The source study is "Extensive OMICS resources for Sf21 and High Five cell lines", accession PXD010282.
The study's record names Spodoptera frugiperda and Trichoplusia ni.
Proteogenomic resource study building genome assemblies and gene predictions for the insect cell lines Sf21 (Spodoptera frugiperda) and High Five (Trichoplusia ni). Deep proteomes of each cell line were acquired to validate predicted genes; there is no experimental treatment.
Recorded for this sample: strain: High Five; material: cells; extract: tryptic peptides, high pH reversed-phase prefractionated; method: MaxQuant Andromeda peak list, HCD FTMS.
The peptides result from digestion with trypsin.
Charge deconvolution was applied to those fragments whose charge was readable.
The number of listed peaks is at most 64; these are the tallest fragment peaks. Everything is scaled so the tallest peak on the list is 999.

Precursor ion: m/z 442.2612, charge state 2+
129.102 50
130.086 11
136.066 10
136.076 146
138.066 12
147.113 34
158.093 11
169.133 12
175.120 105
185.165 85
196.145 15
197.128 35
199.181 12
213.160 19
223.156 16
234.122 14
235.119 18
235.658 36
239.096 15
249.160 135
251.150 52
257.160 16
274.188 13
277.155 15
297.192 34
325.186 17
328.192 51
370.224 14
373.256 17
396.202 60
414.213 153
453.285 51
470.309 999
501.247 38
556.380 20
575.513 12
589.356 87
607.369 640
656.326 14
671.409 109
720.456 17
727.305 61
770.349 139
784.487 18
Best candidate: YLHPVVR 99%
Modifications: none
Molecular formula: C42H66N12O9
Monoisotopic mass: 882.5076 Da
Precursor error: +0.3 ppm
Intensity explained: 74%
Backbone bonds with an ion: 6 of 6
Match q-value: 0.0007
Neutral mass: 882.508 Da
Order not fixed by the main ion series: none
Ions assigned:
129.102 50 ?
130.086 11 ?
136.066 10 ?
136.076 146 Imm-Y
138.066 12 ?
147.113 34 ?
158.093 11 y1-NH3
169.133 12 internal PV-CO
175.120 105 y1
185.165 85 ?
196.145 15 ?
197.128 35 internal PV
199.181 12 ?
213.160 19 ?
223.156 16 internal LH-CO
234.122 14 ?
235.119 18 internal HP
235.658 36 y4²⁺
239.096 15 ?
249.160 135 a2
251.150 52 internal LH
257.160 16 y2-NH3
274.188 13 y2
277.155 15 b2
297.192 34 ?
325.186 17 ?
328.192 51 ?
370.224 14 ?
373.256 17 y3
396.202 60 b3-H2O
414.213 153 b3
453.285 51 y4-NH3
470.309 999 y4
501.247 38 ?
556.380 20 ?
575.513 12 ?
589.356 87 ?
607.369 640 y5
656.326 14 ?
671.409 109 ?
720.456 17 y6
727.305 61 ?
770.349 139 ?
784.487 18 ?